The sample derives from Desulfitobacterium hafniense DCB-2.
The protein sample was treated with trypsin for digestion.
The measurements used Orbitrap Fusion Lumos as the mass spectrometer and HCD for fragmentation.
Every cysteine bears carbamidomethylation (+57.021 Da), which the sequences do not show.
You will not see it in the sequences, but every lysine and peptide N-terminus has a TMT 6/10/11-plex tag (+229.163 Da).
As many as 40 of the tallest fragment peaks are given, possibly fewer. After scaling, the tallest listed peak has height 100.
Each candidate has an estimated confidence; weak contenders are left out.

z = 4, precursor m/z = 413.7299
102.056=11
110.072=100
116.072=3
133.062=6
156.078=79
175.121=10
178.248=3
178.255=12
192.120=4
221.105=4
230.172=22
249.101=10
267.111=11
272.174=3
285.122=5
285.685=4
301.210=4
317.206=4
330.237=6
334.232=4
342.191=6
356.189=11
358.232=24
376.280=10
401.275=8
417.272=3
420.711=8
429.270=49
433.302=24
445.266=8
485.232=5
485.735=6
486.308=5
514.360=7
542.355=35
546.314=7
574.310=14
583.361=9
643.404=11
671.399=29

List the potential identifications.
SQEHEELHGK - near certain

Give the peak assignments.
102.06: E immonium; 110.07: H immonium; 230.17: whole tag; 285.69: y_3++; 317.21: b_1; 356.19: b_4++; 376.28: y_1; 417.27: a_2; 420.71: b_5++; 433.30: y_2; 445.27: b_2; 485.23: b_6++; 485.74: b_6++ M+1; 546.31: a_3; 574.31: b_3

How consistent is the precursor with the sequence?
The error is +10.5 ppm, given a calculated m/z of 413.7256.

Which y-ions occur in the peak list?
y1, y2 and y3.

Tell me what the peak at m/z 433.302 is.
The peak at m/z 433.302 is the ion y_2, which here means the last 2 residues (GK), charge 1+.